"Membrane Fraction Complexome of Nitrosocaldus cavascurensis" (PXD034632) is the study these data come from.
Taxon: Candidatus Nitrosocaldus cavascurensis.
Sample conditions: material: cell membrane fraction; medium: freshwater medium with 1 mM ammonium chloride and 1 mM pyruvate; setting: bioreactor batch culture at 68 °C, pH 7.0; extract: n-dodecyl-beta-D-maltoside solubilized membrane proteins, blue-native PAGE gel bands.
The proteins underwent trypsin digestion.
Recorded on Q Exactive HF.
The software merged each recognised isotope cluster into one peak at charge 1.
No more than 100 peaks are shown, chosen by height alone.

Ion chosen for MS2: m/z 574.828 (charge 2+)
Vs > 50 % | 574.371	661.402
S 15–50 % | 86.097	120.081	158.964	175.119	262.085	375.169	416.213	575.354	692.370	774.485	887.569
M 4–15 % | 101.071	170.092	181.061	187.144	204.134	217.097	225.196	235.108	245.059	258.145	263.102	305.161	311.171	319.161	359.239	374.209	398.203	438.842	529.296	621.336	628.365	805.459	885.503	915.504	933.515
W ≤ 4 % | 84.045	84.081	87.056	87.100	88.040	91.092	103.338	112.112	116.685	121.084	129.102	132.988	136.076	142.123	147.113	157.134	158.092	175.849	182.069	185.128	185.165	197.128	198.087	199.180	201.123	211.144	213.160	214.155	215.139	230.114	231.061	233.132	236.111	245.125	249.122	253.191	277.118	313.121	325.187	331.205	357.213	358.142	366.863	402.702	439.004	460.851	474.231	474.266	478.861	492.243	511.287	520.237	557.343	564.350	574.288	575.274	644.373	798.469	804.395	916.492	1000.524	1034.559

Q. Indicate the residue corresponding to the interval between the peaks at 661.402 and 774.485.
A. The gap is 113.083, which matches leucine or isoleucine (L/I), residue mass 113.084.

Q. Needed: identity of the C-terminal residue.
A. R, arginine.

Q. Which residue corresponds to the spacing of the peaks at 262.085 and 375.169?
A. For a gap of 113.084, the match is leucine or isoleucine (L/I), with residue mass 113.084.

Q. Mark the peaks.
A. 175.119 (y1) | 564.350 (y4) | 661.402 (y5) | 331.205 (y5++) | 774.485 (y6) | 887.569 (y7) | 262.085 (b2) | 375.169 (b3) | 158.092 (y1-NH3) | 644.373 (y5-NH3) | 198.087 (b2-CH4SO) | 245.059 (b2-NH3) | 311.171 (b3-CH4SO) | 358.142 (b3-NH3) | 87.056 (a1) | 374.209 (int. M[+15.9949]LL) | 86.097 (immonium L/I) | 136.076 (immonium Y) | 87.100 (immonium L/I iso1)

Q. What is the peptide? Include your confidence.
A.
  NM[+15.9949]LLPLYIR [99%]